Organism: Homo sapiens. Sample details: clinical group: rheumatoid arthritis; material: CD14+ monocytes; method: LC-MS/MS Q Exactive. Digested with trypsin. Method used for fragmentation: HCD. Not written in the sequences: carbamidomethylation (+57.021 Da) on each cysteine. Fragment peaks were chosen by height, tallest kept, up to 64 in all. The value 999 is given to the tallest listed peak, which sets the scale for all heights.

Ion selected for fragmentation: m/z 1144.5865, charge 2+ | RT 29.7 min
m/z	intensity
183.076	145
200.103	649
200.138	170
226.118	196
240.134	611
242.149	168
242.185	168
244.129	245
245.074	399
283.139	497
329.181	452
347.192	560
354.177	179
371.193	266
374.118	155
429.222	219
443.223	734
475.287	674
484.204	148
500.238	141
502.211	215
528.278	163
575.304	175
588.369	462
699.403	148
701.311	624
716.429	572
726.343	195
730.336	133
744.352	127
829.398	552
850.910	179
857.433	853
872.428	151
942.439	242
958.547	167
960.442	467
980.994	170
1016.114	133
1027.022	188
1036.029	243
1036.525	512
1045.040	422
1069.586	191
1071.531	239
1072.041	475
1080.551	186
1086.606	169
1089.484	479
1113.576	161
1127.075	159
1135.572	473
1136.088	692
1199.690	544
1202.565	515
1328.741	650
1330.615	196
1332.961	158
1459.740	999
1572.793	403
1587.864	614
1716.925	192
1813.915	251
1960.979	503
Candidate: AQKDEEKMEIQEIQLKEAK
Conf.: very high
Elemental formula: C97H166N26O35S
Theoretical neutral mass: 2287.1730 Da
Mass error: -6.3 ppm
Intensity explained: 74%
Bonds covered: 17 of 18
Taxon: Homo sapiens
Peak assignments: b4 = 443.223, parent-NH3²⁺ = 1136.088, y4 = 475.287, y11 = 1328.741, b2 = 200.103, b6 = 701.311, y13 = 1587.864, y6 = 716.429, y3 = 347.192, b7 = 829.398, y10 = 1199.690, b10 = 1202.565, y17-NH3²⁺ = 1036.525, y16 = 1960.979, b9 = 1089.484, b18²⁺+i = 1072.041, parent-H2O²⁺ = 1135.572, b8 = 960.442, y5 = 588.369, y3-H2O = 329.181, y17²⁺ = 1045.040, internal DE = 245.074, internal EIQ = 371.193, b15 = 1813.915, internal KD = 244.129, b17²⁺ = 1036.029, b8-H2O = 942.439, b18²⁺ = 1071.531, internal KDEE = 502.211, b11 = 1330.615, y14 = 1716.925, y9-NH3 = 1069.586, b17-H2O²⁺ = 1027.022, b14²⁺ = 850.910, y16²⁺ = 980.994, y2-H2O = 200.138, y9 = 1086.606, internal LK = 242.185, internal IQ = 242.149, y8 = 958.547, internal DEE = 374.118, y6-NH3 = 699.403, b2-NH3 = 183.076, b12²⁺ = 730.336